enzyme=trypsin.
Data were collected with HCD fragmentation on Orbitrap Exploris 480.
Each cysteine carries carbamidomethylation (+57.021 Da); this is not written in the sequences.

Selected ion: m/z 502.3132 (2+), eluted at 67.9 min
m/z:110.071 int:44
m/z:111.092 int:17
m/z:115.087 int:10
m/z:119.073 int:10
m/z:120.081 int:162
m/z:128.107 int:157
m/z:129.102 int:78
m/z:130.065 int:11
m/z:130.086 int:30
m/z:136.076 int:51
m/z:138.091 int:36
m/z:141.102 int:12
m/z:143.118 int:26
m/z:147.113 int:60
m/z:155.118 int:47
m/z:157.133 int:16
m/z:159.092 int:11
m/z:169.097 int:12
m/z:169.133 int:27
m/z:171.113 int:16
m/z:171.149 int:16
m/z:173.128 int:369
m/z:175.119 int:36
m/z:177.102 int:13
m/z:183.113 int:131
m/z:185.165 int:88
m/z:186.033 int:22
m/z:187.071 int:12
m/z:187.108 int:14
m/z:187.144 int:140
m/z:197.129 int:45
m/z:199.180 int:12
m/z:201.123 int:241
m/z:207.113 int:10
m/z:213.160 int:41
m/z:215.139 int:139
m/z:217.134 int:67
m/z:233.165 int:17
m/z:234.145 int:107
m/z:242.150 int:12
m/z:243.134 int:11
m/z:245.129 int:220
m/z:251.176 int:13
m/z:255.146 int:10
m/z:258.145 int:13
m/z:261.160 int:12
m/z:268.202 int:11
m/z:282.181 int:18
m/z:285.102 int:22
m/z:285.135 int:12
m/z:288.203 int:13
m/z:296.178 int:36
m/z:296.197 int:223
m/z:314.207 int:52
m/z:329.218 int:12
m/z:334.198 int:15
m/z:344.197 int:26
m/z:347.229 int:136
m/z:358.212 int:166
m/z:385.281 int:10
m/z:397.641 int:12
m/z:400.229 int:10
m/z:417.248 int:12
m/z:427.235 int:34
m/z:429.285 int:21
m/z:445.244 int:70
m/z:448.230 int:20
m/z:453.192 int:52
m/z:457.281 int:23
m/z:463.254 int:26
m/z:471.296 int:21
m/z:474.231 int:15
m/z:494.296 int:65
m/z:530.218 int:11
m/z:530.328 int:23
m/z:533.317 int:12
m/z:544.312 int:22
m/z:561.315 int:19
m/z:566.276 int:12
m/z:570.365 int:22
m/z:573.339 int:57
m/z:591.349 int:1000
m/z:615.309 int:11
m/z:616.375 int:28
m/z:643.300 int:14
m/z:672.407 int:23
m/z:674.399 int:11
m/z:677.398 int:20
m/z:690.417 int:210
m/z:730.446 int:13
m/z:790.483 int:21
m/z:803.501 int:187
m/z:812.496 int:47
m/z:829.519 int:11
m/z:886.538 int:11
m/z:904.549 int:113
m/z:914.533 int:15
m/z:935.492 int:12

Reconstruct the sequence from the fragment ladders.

Precursor m/z 502.3132, charge 2+, neutral mass 1002.612 Da.

Reading from the C-terminal end, the y series starts at water plus a proton (19.018):
y1 147.113: +128.095 = K
y2 234.145: +87.032 = S
y3 347.229: +113.084 = L/I
y4 494.296: +147.067 = F
y5 591.349: +97.053 = P
y6 690.417: +99.068 = V
y7 803.501: +113.084 = L/I
y8 904.549: +101.048 = T
From the last y ion up to MH+: 99.07 = V

b-ion ladder, read starting at the N-terminus, from a single proton (1.007):
b2 201.123: +200.116 = maybe L/I + S, or T + V; order not shown
b3 314.207: +113.084 = L/I

The peptide that matches is VTLVPFLSK, with a calculated mass of 1002.611 Da. The masses do not tell L from I, so that choice is not read from the ladders.

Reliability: 99%
Fragment ions:
* 147.113 = y1 +K
* 234.145 = y2 +S
* 347.229 = y3 +L
* 494.296 = y4 +F
* 591.349 = y5 +P
* 296.178 = y5++
* 690.417 = y6 +V
* 803.501 = y7 +L
* 904.549 = y8 +T
* 201.123 = b2 +VT
* 314.207 = b3 +L
* 129.102 = y1-H2O
* 130.086 = y1-NH3
* 329.218 = y3-H2O
* 573.339 = y5-H2O
* 672.407 = y6-H2O
* 886.538 = y8-H2O
* 183.113 = b2-H2O
* 296.197 = b3-H2O
* 173.128 = a2
* 169.133 = internal-VP-CO
* 185.165 = internal-LV-CO
* 187.144 = internal-TL-CO
* 197.129 = internal-VP
* 213.160 = internal-LV
* 215.139 = internal-TL
* 217.134 = internal-PF-CO
* 233.165 = internal-FL-CO
* 245.129 = internal-PF
* 261.160 = internal-FL
* 344.197 = internal-VPF
* 358.212 = internal-PFL
* 445.244 = internal-PFLS
* 457.281 = internal-LVPF
* 120.081 = imm(F)